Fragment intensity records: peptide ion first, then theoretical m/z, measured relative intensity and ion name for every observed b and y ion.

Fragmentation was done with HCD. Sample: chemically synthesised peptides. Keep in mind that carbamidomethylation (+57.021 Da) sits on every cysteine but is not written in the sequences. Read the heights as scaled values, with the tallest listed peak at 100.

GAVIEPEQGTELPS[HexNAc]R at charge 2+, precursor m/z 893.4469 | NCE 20
<peaks>
175.119 | 2 [y_1+]
228.134 | 20 [b_3+]
341.218 | 32 [b_4+]
470.261 | 100 [b_5+]
562.283 | 48 [y_3+]
567.314 | 2 [b_6+]
658.820 | 41 [y_10++]
675.367 | 13 [y_4+]
696.356 | 4 [b_7+]
723.341 | 19 [y_11++]
779.883 | 20 [y_12++]
804.410 | 3 [y_5+]
824.415 | 12 [b_8+]
829.418 | 4 [y_13++]
881.436 | 3 [b_9+]
905.457 | 3 [y_6+]
962.479 | 12 [y_7+]
982.484 | 3 [b_10+]
1090.537 | 4 [y_8+]
1111.527 | 12 [b_11+]
1219.580 | 2 [y_9+]
1224.611 | 36 [b_12+]
1316.633 | 94 [y_10+]
1445.675 | 20 [y_11+]
1558.760 | 2 [y_12+]
</peaks>

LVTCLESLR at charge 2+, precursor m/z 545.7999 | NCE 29
<peaks>
175.119 | 3 [y_1+]
213.160 | 26 [b_2+]
288.203 | 1 [y_2+]
314.207 | 4 [b_3+]
375.235 | 8 [y_3+]
389.200 | 5 [y_6++]
439.724 | 21 [y_7++]
489.258 | 2 [y_8++]
504.278 | 15 [y_4+]
617.362 | 27 [y_5+]
777.392 | 21 [y_6+]
878.440 | 100 [y_7+]
977.508 | 7 [y_8+]
</peaks>

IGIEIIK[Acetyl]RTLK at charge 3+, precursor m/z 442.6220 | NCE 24
<peaks>
147.113 | 1 [y_1+]
171.113 | 4 [b_2+]
457.313 | 4 [y_7++]
521.835 | 14 [y_8++]
578.377 | 19 [y_9++]
606.887 | 100 [y_10++]
687.451 | 1 [y_5+]
800.535 | 2 [y_6+]
</peaks>

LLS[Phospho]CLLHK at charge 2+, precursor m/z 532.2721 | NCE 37
<peaks>
147.113 | 51 [y_1+]
227.175 | 34 [b_2+]
284.172 | 100 [y_2+]
335.689 | 2 [y_5++]
394.174 | 3 [b_3+]
397.256 | 32 [y_3+]
510.340 | 20 [y_4+]
670.370 | 25 [y_5+]
</peaks>

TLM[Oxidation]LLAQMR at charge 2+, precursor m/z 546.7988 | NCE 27
<peaks>
175.119 | 10 [y_1+]
215.139 | 42 [b_2+]
306.159 | 5 [y_2+]
362.174 | 30 [b_3+]
434.218 | 16 [y_3+]
439.733 | 42 [y_7++]
475.258 | 17 [b_4+]
505.255 | 78 [y_4+]
588.343 | 6 [b_5+]
618.339 | 87 [y_5+]
731.423 | 92 [y_6+]
787.438 | 6 [b_7+]
878.459 | 100 [y_7+]
</peaks>

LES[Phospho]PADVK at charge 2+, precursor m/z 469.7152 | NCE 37
<peaks>
147.113 | 56 [y_1+]
243.134 | 21 [b_2+]
246.181 | 100 [y_2+]
265.153 | 6 [y_5++]
361.208 | 29 [y_3+]
410.132 | 7 [b_3+]
432.245 | 19 [y_4+]
529.298 | 49 [y_5+]
696.296 | 4 [y_6+]
</peaks>

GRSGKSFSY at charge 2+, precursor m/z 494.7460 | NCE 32
<peaks>
182.081 | 75 [y_1+]
214.130 | 11 [b_2+]
243.643 | 3 [b_5++]
269.113 | 100 [y_2+]
287.159 | 18 [b_6++]
301.162 | 4 [b_3+]
358.183 | 10 [b_4+]
360.693 | 36 [b_7++]
404.209 | 41 [b_8++]
416.182 | 4 [y_3+]
466.235 | 1 [y_8++]
486.278 | 56 [b_5+]
573.310 | 43 [b_6+]
631.309 | 1 [y_5+]
720.379 | 40 [b_7+]
775.362 | 5 [y_7+]
807.411 | 10 [b_8+]
</peaks>

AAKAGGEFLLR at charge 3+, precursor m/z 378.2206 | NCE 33
<peaks>
143.081 | 7 [b_2+]
175.119 | 100 [y_1+]
201.147 | 3 [y_3++]
271.176 | 26 [b_3+]
274.681 | 2 [y_4++]
288.203 | 81 [y_2+]
339.203 | 10 [y_5++]
342.214 | 8 [b_4+]
399.235 | 2 [b_5+]
401.287 | 88 [y_3+]
456.257 | 11 [b_6+]
495.790 | 4 [y_9++]
548.355 | 47 [y_4+]
585.299 | 20 [b_7+]
677.398 | 15 [y_5+]
732.367 | 3 [b_8+]
734.420 | 4 [y_6+]
791.441 | 18 [y_7+]
845.452 | 7 [b_9+]
862.478 | 34 [y_8+]
</peaks>

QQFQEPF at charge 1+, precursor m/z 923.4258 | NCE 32
<peaks>
166.086 | 19 [y_1+]
257.124 | 56 [b_2+]
263.139 | 100 [y_2+]
392.182 | 5 [y_3+]
404.193 | 76 [b_3+]
532.251 | 13 [b_4+]
661.294 | 17 [b_5+]
</peaks>

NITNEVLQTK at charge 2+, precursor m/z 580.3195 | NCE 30
<peaks>
147.113 | 8 [y_1+]
228.134 | 20 [b_2+]
248.160 | 7 [y_2+]
329.182 | 5 [b_3+]
376.219 | 9 [y_3+]
466.756 | 5 [y_8++]
489.303 | 16 [y_4+]
523.298 | 2 [y_9++]
572.267 | 2 [b_5+]
588.372 | 10 [y_5+]
671.336 | 1 [b_6+]
717.414 | 10 [y_6+]
784.420 | 4 [b_7+]
831.457 | 18 [y_7+]
932.505 | 100 [y_8+]
1045.589 | 1 [y_9+]
</peaks>

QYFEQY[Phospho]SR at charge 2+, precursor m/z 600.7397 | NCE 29
<peaks>
175.119 | 6 [y_1+]
262.151 | 12 [y_2+]
292.129 | 14 [b_2+]
317.123 | 2 [y_4++]
381.645 | 2 [y_5++]
439.198 | 7 [b_3+]
455.179 | 15 [y_6++]
505.181 | 46 [y_3+]
536.710 | 3 [y_7++]
568.240 | 1 [b_4+]
633.239 | 54 [y_4+]
762.282 | 38 [y_5+]
909.350 | 100 [y_6+]
1072.414 | 12 [y_7+]
</peaks>

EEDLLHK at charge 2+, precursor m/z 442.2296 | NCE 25
<peaks>
147.113 | 56 [y_1+]
255.674 | 13 [y_4++]
259.092 | 17 [b_2+]
284.172 | 78 [y_2+]
313.187 | 35 [y_5++]
374.119 | 3 [b_3+]
377.708 | 3 [y_6++]
397.256 | 76 [y_3+]
510.340 | 42 [y_4+]
625.367 | 100 [y_5+]
737.346 | 25 [b_6+]
754.409 | 17 [y_6+]
</peaks>